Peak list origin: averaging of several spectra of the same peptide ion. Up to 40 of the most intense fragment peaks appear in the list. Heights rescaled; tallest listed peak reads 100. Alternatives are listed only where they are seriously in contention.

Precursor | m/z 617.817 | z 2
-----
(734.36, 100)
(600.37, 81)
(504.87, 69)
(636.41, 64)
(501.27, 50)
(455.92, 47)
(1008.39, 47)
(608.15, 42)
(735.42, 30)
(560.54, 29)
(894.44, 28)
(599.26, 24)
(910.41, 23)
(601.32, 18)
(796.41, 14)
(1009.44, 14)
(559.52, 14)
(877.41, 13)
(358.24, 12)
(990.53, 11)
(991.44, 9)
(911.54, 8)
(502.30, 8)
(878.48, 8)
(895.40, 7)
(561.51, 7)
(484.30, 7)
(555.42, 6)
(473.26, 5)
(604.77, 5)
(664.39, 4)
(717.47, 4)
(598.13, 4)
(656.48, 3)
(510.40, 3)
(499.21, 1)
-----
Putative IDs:
1) ILNC(cam)PPS(ph)IIK (high, 99%)
Modified residues: carbamidomethylation on C4 and phosphorylation on S7; Molecular formula: C52H92N13O17PS; Bond coverage: 4 of 9
Peak assignments:
y8-98(2+): 455.92
a4: 473.26
b4-17: 484.30
b4: 501.27
b4+i: 502.30
y8(2+): 504.87
b5: 598.13
y6-98: 636.41
y6-17: 717.47
y6: 734.36
y6+i: 735.42
y7-98: 796.41
b8-98 or y7-17: 877.41
y7: 894.44
y7+i: 895.40
y8-98: 910.41
y8-98+i: 911.54
b9-98: 990.53
b9-98+i: 991.44
y8: 1008.39
y8+i: 1009.44

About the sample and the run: Species sampled: Plasmodium falciparum. Fragmentation was carried out by CID. The fragment scans are low resolution (about ±0.5 m/z).